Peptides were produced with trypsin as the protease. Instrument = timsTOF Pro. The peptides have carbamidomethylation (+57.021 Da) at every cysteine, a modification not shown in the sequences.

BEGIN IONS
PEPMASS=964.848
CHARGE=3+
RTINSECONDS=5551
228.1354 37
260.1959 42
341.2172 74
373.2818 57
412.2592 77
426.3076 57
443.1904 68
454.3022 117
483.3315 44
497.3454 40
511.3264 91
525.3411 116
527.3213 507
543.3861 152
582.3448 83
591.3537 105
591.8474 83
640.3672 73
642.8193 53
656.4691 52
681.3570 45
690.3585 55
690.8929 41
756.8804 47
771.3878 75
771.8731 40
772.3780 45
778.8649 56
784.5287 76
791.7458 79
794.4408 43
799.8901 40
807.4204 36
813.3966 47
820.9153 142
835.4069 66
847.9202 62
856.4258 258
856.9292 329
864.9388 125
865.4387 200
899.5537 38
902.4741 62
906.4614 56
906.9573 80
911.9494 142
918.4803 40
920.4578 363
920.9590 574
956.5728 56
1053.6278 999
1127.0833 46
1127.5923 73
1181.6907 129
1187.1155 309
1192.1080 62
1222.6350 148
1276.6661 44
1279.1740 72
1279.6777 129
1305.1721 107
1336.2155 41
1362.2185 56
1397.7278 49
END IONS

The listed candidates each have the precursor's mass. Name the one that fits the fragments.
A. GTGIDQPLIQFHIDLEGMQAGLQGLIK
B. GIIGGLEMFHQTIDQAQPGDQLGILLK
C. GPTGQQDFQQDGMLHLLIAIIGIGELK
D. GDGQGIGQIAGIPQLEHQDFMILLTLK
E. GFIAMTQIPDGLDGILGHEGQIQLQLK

B = GIIGGLEMFHQTIDQAQPGDQLGILLK. The counts of b and y ions that match are 2 for A, 25 for B, 1 for C, 1 for D and 1 for E.

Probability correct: 99%
What each peak is:
m/z 228.1354: internal IGG
m/z 260.1959: y2
m/z 341.2172: b4
m/z 373.2818: y3
m/z 443.1904: internal DQAQ
m/z 483.3315: a6
m/z 511.3264: b6
m/z 527.3213: y10^2+
m/z 543.3861: y5
m/z 582.3448: y11-H2O^2+
m/z 591.3537: y11^2+
m/z 640.3672: b7
m/z 642.8193: b12^2+
m/z 656.4691: y6
m/z 690.3585: b13-H2O^2+
m/z 690.8929: y13^2+
m/z 756.8804: b14^2+
m/z 784.5287: y7
m/z 820.9153: b15^2+
m/z 847.9202: b16-NH3^2+
m/z 856.4258: b16^2+
m/z 856.9292: b16^2+ isotope
m/z 899.5537: y8
m/z 911.9494: b17-NH3^2+
m/z 918.4803: b9
m/z 920.4578: b17^2+
m/z 920.9590: b17^2+ isotope
m/z 956.5728: y9
m/z 1053.6278: y10
m/z 1127.0833: y20^2+
m/z 1127.5923: y20^2+ isotope
m/z 1181.6907: y11
m/z 1276.6661: y23^2+
m/z 1305.1721: y24^2+
m/z 1397.7278: b13